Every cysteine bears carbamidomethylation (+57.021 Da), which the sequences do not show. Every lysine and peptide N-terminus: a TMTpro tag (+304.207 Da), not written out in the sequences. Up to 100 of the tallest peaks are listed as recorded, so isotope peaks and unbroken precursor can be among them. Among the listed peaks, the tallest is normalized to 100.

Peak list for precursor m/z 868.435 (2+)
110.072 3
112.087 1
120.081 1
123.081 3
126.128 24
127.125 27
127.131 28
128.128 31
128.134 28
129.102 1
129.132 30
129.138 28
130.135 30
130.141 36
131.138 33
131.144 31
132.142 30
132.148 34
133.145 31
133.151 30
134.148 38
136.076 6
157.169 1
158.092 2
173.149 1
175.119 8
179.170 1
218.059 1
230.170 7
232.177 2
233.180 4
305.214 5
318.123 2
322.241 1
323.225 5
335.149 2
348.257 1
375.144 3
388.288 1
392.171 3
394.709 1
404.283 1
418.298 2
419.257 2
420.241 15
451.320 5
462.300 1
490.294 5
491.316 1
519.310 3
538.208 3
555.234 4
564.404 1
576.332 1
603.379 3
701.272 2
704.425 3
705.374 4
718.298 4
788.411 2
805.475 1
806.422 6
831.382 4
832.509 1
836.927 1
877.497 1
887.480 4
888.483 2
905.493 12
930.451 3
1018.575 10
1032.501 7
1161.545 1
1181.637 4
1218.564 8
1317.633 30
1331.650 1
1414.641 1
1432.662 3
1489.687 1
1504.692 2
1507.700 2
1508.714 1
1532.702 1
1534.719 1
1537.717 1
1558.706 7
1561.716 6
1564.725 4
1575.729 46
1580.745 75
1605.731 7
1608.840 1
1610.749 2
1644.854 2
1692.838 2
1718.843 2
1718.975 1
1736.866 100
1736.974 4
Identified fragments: 112.087 Imm-R-NH3, 126.128 reporter, 127.125 reporter, 127.131 reporter, 128.128 reporter, 128.134 reporter, 129.132 reporter, 129.138 reporter, 130.135 reporter, 130.141 reporter, 131.138 reporter, 131.144 reporter, 132.142 reporter, 132.148 reporter, 133.145 reporter, 133.151 reporter, 134.148 reporter, 136.076 Imm-Y, 158.092 y(1)-NH3, 175.119 y(1), 305.214 cleaved tag, 318.123 y(2)-NH3, 335.149 y(2), 375.144 y(3)-NH3, 392.171 y(3), 420.241 b(1), 491.316 a(2), 519.310 b(2), 538.208 y(4)-NH3, 555.234 y(4), 576.332 b(3), 701.272 y(5)-NH3, 705.374 b(4), 718.298 y(5), 788.411 b(5)-H2O, 806.422 b(5), 831.382 y(6), 877.497 a(6), 887.480 b(6)-H2O, 888.483 b(6)-H2O 13C, 905.493 b(6), 930.451 y(7), 1018.575 b(7), 1181.637 b(8)
Top candidate: DVGETVLYYGCR
Confidence: 0.99
Modified residues: only the fixed ones
Backbone bonds with an ion: 11 of 11
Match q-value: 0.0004
Source protein: NADPH--cytochrome P450 reductase (LOC103048009, A0A9F2WD62)
Precursor neutral mass: 1734.855 Da
Residues whose order the peaks leave open: none

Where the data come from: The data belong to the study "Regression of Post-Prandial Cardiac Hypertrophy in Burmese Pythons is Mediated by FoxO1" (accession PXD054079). Species: Python bivittatus. Experimental condition: material: heart ventricle tissue; mixed: pooled feeding timepoints (TMT multiplex). Protein cleavage by trypsin. Instrument | Q Exactive HF-X. The peak lists were processed by MaxQuant, which moves fragments of known charge to their 1+ m/z.